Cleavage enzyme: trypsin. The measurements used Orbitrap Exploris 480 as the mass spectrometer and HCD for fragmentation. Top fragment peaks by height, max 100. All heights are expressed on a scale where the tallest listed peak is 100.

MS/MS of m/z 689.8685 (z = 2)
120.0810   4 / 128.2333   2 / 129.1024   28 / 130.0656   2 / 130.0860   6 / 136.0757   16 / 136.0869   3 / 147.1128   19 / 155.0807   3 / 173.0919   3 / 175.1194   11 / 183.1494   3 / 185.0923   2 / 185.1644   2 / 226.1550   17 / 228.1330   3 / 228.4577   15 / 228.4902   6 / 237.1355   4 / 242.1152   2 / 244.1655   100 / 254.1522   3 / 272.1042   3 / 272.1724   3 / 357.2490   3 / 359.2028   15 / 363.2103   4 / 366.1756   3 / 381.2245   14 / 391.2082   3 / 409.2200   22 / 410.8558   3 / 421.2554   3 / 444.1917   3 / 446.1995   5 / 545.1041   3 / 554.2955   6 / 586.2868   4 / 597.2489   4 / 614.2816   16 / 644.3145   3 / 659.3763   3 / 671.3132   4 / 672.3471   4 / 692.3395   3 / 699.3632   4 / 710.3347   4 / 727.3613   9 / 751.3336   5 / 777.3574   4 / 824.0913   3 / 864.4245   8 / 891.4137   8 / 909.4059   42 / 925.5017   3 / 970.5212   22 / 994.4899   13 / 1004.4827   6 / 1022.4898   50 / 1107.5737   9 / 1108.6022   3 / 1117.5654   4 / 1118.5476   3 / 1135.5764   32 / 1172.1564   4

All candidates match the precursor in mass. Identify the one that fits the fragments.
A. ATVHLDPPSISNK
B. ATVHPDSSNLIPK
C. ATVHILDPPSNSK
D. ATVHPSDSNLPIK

Option B.

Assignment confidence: 0.99
Assigned peaks:
129.10: y1-H2O
130.09: y1-NH3
147.11: y1
155.08: b2-H2O
173.09: b2
226.16: y2-H2O
228.13: int. NL
237.14: int. VH
244.17: y2
254.15: b3-H2O
357.25: y3
381.22: a4
391.21: b4-H2O
409.22: b4
446.20: b9-H2O 2+
554.30: y10 2+
614.28: int. PDSSNL
777.36: b8-H2O
909.41: b9
970.52: y9
994.49: a10
1004.48: b10-H2O
1022.49: b10
1107.57: y10
1117.57: b11-H2O
1118.55: b11-NH3
1135.58: b11